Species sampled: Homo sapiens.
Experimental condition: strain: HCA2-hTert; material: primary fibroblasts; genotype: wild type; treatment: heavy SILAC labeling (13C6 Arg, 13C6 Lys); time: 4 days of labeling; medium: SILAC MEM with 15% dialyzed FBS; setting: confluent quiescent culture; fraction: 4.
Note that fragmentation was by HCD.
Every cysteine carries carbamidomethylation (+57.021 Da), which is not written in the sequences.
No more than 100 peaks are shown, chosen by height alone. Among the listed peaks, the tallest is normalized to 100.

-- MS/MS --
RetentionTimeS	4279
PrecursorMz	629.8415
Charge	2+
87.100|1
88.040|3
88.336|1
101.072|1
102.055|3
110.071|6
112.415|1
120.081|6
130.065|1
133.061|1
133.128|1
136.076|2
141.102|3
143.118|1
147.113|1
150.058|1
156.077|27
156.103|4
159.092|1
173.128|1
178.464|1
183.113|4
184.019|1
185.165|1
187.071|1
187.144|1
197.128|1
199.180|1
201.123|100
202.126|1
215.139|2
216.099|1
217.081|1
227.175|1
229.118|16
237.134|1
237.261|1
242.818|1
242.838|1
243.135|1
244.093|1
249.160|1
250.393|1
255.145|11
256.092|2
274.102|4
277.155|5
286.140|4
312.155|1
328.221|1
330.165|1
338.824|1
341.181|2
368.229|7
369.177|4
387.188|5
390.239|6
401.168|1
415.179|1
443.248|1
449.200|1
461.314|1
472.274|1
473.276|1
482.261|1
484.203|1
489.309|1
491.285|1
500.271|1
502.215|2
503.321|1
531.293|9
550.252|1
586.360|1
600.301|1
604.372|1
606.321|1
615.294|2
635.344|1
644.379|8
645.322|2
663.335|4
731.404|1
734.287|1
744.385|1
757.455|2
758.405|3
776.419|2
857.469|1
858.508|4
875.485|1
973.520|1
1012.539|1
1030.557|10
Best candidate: DIGDTIIYLVH
Probability correct: 0.99
Could also be: none close
Mods: none | Formula: C58H91N13O18 | Backbone bonds with an ion: 9 of 10 | Organism: Homo sapiens | Neutral mass: 1257.668 Da | Residues the ladder does not order: D1-I2
Peak assignments: 201.123 (a2) | 156.077 (y1) | 229.118 (b2) | 255.145 (y2) | 1030.557 (y9) | 531.293 (y4) | 644.379 (y5) | 368.229 (y3) | 110.071 (imm H) | 390.239 (internal IIY) | 387.188 (internal IGDT) | 277.155 (internal IY) | 274.102 (internal GDT) | 286.140 (b3) | 858.508 (y7) | 88.040 (a1) | 757.455 (y6) | 502.215 (b5) | 136.076 (imm Y) | 256.092 (internal GDT-18) | 215.139 (internal TI) | 615.294 (b6) | 328.221 (internal TII) | 1012.539 (y9-18) | 401.168 (b4) | 187.144 (internal TI-28) | 217.081 (internal DT) | 491.285 (internal TIIY) | 312.155 (internal DTI-18) | 484.203 (b5-18) | 237.134 (y2-18) | 199.180 (internal II-28) | 202.126 (a2+i) | 489.309 (internal IYLV) | 249.160 (internal IY-28) | 227.175 (internal II) | 330.165 (internal DTI) | 197.128 (internal TI-18) | 503.321 (internal IIYL) | 443.248 (internal DTII)